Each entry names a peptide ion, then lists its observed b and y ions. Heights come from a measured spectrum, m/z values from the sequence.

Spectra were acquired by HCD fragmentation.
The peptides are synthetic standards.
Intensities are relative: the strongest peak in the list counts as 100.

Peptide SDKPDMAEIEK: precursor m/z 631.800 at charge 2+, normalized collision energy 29
1) [147.113, 7] <y1>
2) [203.066, 2] <b2>
3) [276.155, 5] <y2>
4) [331.161, 4] <b3>
5) [373.163, 1] <b7^2+>
6) [389.239, 5] <y3>
7) [428.214, 1] <b4>
8) [437.684, 1] <b8^2+>
9) [466.723, 4] <y8^2+>
10) [518.282, 2] <y4>
11) [530.771, 26] <y9^2+>
12) [543.241, 2] <b5>
13) [588.284, 2] <y10^2+>
14) [589.319, 4] <y5>
15) [674.281, 1] <b6>
16) [720.360, 7] <y6>
17) [745.319, 2] <b7>
18) [835.387, 6] <y7>
19) [874.361, 7] <b8>
20) [932.439, 100] <y8>
21) [987.445, 4] <b9>
22) [1060.534, 3] <y9>
23) [1116.488, 4] <b10>

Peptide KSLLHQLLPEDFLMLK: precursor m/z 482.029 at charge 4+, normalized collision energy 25
1) [147.113, 11] <y1>
2) [252.664, 4] <y4^2+>
3) [260.197, 17] <y2>
4) [326.199, 11] <y5^2+>
5) [354.214, 12] <b6^2+>
6) [391.237, 49] <y3>
7) [410.756, 41] <b7^2+>
8) [467.298, 100] <b8^2+>
9) [496.760, 13] <y8^2+>
10) [504.321, 62] <y4>
11) [515.824, 18] <b9^2+>
12) [580.345, 18] <b10^2+>
13) [637.859, 93] <b11^2+>
14) [651.390, 22] <y5>
15) [711.393, 29] <b12^2+>
16) [766.417, 36] <y6>
17) [820.504, 10] <b7>
18) [933.588, 29] <b8>

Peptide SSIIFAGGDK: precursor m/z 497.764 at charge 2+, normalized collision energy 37
1) [147.113, 13] <y1>
2) [175.071, 17] <b2>
3) [262.140, 15] <y2>
4) [288.155, 13] <b3>
5) [319.161, 18] <y3>
6) [354.190, 1] <y7^2+>
7) [376.183, 62] <y4>
8) [401.239, 1] <b4>
9) [447.220, 69] <y5>
10) [594.288, 100] <y6>
11) [707.372, 60] <y7>
12) [820.456, 10] <y8>
13) [907.488, 1] <y9>

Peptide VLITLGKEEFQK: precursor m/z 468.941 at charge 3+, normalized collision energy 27
1) [147.113, 12] <y1>
2) [213.160, 25] <b2>
3) [275.171, 2] <y2>
4) [433.224, 9] <y7^2+>
5) [489.766, 19] <y8^2+>
6) [540.290, 54] <y9^2+>
7) [540.376, 4] <b5>
8) [551.282, 3] <y4>
9) [596.832, 100] <y10^2+>
10) [653.374, 42] <y11^2+>
11) [680.325, 7] <y5>
12) [808.420, 4] <y6>
13) [865.441, 14] <y7>
14) [978.525, 7] <y8>
15) [1079.573, 5] <y9>

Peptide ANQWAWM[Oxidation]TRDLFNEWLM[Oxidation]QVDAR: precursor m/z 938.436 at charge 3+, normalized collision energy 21
1) [175.119, 35] <y1>
2) [186.087, 23] <b2>
3) [246.156, 43] <y2>
4) [314.146, 54] <b3>
5) [361.183, 37] <y3>
6) [460.251, 31] <y4>
7) [517.758, 36] <y8^2+>
8) [571.262, 42] <b5>
9) [588.310, 27] <y5>
10) [639.301, 29] <y10^2+>
11) [735.345, 84] <y6>
12) [848.429, 100] <y7>
13) [890.399, 63] <b14^2+>
14) [955.465, 36] <y15^2+>
15) [1028.983, 32] <y16^2+>
16) [1034.509, 75] <y8>
17) [1039.981, 31] <b16^2+>
18) [1113.498, 42] <b17^2+>
19) [1122.022, 94] <y17^2+>
20) [1157.541, 98] <y18^2+>
21) [1250.580, 90] <y19^2+>
22) [1277.594, 52] <y10>

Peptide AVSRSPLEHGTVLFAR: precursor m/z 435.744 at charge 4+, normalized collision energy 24
1) [171.113, 9] <b2>
2) [175.119, 6] <y1>
3) [197.116, 3] <y3^2+>
4) [246.156, 10] <y2>
5) [253.658, 4] <y4^2+>
6) [379.200, 2] <b11^3+>
7) [382.227, 2] <y7^2+>
8) [393.224, 47] <y3>
9) [450.756, 3] <y8^2+>
10) [494.944, 2] <y13^3+>
11) [506.309, 10] <y4>
12) [515.277, 3] <y9^2+>
13) [517.773, 5] <b10^2+>
14) [523.955, 100] <y14^3+>
15) [556.978, 18] <y15^3+>
16) [568.296, 24] <b11^2+>
17) [571.819, 2] <y10^2+>
18) [605.377, 4] <y5>
19) [617.831, 37] <b12^2+>
20) [620.346, 2] <y11^2+>
21) [663.862, 2] <y12^2+>
22) [674.373, 9] <b13^2+>
23) [706.425, 2] <y6>
24) [763.446, 4] <y7>
25) [840.457, 2] <b8>

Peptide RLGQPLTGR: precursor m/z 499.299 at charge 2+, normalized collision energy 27
1) [175.119, 100] <y1>
2) [383.732, 22] <b7^2+>
3) [455.272, 69] <b4>
4) [543.325, 36] <y5>
5) [665.409, 51] <b6>
6) [728.405, 31] <y7>
7) [766.457, 38] <b7>
8) [823.478, 60] <b8>
9) [841.489, 90] <y8>

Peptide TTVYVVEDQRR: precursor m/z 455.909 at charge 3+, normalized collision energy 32
1) [175.119, 5] <y1>
2) [203.103, 17] <b2>
3) [230.143, 23] <y3^2+>
4) [287.656, 5] <y4^2+>
5) [302.171, 1] <b3>
6) [331.220, 1] <y2>
7) [352.178, 2] <y5^2+>
8) [401.712, 12] <y6^2+>
9) [451.246, 30] <y7^2+>
10) [459.279, 9] <y3>
11) [465.234, 1] <b4>
12) [532.778, 100] <y8^2+>
13) [574.306, 3] <y4>
14) [582.312, 85] <y9^2+>
15) [596.304, 1] <b10^2+>
16) [632.836, 16] <y10^2+>
17) [703.348, 2] <y5>
18) [802.417, 2] <y6>
19) [901.485, 1] <y7>
20) [1064.548, 1] <y8>

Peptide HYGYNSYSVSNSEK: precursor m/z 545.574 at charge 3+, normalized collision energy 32
1) [147.113, 6] <y1>
2) [276.155, 3] <y2>
3) [301.130, 17] <b2>
4) [318.132, 3] <b5^2+>
5) [332.169, 1] <y6^2+>
6) [358.151, 6] <b3>
7) [361.648, 5] <b6^2+>
8) [363.187, 8] <y3>
9) [375.685, 1] <y7^2+>
10) [443.180, 1] <b7^2+>
11) [477.230, 9] <y4>
12) [486.696, 2] <b8^2+>
13) [521.214, 21] <b4>
14) [564.262, 62] <y5>
15) [635.257, 32] <b5>
16) [663.331, 32] <y6>
17) [722.289, 49] <b6>
18) [750.363, 100] <y7>
19) [885.353, 4] <b7>
20) [913.426, 11] <y8>
21) [972.385, 4] <b8>
22) [1000.458, 3] <y9>

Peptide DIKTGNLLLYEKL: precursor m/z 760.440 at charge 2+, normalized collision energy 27
1) [132.102, 2] <y1>
2) [229.118, 7] <b2>
3) [260.197, 45] <y2>
4) [357.213, 9] <b3>
5) [389.239, 20] <y3>
6) [428.250, 3] <b8^2+>
7) [458.261, 16] <b4>
8) [484.792, 4] <b9^2+>
9) [515.282, 3] <b5>
10) [552.303, 37] <y4>
11) [629.325, 5] <b6>
12) [646.385, 100] <y11^2+>
13) [665.387, 19] <y5>
14) [702.927, 55] <y12^2+>
15) [742.409, 11] <b7>
16) [778.471, 12] <y6>
17) [855.493, 12] <b8>
18) [891.555, 5] <y7>
19) [968.578, 18] <b9>
20) [1005.598, 5] <y8>
21) [1062.619, 22] <y9>
22) [1131.641, 10] <b10>
23) [1163.667, 44] <y10>
24) [1260.683, 13] <b11>
25) [1291.762, 7] <y11>

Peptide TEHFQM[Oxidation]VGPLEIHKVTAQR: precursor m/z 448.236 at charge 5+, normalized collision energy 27
1) [175.119, 12] <y1>
2) [280.500, 7] <y7^3+>
3) [303.178, 13] <y2>
4) [318.194, 30] <y8^3+>
5) [322.145, 14] <b5^2+>
6) [351.716, 8] <y6^2+>
7) [368.156, 15] <b3>
8) [374.215, 17] <y3>
9) [395.663, 31] <b6^2+>
10) [420.246, 75] <y7^2+>
11) [431.254, 100] <y11^3+>
12) [450.261, 91] <y12^3+>
13) [473.708, 20] <b8^2+>
14) [475.262, 34] <y4>
15) [476.788, 34] <y8^2+>
16) [483.284, 15] <y13^3+>
17) [515.225, 8] <b4>
18) [532.296, 21] <y14^3+>
19) [541.309, 59] <y9^2+>
20) [574.331, 48] <y5>
21) [597.851, 77] <y10^2+>
22) [643.283, 37] <b5>
23) [646.378, 52] <y11^2+>
24) [674.888, 65] <y12^2+>
25) [702.426, 32] <y6>
26) [790.319, 22] <b6>
27) [839.485, 9] <y7>
28) [946.409, 12] <b8>